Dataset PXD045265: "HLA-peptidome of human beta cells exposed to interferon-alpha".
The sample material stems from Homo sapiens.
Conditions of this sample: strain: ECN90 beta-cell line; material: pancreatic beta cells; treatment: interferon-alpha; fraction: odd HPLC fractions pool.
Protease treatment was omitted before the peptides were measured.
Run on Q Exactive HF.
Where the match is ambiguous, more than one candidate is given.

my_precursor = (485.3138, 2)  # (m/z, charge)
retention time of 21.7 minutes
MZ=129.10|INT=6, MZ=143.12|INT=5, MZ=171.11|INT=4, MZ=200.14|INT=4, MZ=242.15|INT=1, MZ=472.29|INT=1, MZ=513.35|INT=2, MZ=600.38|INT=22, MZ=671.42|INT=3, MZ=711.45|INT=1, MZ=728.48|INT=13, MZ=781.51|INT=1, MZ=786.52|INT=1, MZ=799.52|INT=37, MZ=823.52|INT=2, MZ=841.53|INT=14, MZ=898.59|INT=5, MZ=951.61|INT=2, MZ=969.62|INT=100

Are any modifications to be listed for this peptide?
No.

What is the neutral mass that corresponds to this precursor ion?
968.613 Da, i.e. (m/z − 1.00728) × 2.

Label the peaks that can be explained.
y4 = 513.35 | y5 +S = 600.38 | y6 +K = 728.48 | y7 +A = 799.52 | y8 +V = 898.59 | b2 +AV = 171.11 | b3 +A = 242.15 | b8 = 823.52 | y1-H2O = 129.10 | y6-NH3 = 711.45 | y7-H2O = 781.51 | a2 = 143.12 | precursor = 969.62 | int. AK = 200.14

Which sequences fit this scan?
#1 AVAKSIPRK, probability 99%

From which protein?
APC membrane recruitment protein 3 (AMER3, Q8N944), residues 141 to 149.

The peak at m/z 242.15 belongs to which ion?
mz=242.15; ion=b3; description=the first 3 residues (AVA), charge 1+

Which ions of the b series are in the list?
b2, b3 and b8.